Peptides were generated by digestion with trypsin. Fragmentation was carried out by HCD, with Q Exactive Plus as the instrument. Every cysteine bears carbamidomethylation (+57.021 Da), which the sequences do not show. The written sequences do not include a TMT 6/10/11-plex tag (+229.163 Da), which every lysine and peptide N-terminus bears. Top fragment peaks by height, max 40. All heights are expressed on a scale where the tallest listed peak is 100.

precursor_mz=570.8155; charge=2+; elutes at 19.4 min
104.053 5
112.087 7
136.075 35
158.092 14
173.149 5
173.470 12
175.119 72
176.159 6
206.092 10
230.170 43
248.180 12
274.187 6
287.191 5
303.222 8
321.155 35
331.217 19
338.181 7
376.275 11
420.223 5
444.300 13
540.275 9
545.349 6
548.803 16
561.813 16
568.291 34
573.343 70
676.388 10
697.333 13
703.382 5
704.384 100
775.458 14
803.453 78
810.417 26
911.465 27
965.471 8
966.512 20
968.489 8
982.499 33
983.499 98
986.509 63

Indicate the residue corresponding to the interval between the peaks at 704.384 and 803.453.
The peaks are 99.069 apart, matching valine (V) with residue mass 99.068.

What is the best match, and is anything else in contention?
#1 TIEMVYR | very high

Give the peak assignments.
704.384	b4
803.453	b5
175.119	y1
573.343	b3
230.170	whole tag
321.155	y2-NH3
136.075	imm. Y
568.291	y4
810.417	y6
966.512	b6
331.217	b1
561.813	prec-H2O++
775.458	a5
158.092	y1-NH3
697.333	y5
444.300	b2
676.388	a4
303.222	a1
338.181	y2
112.087	imm. R-NH3
545.349	a3
104.053	imm. M
420.223	y3-NH3

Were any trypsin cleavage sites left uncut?
Zero missed sites.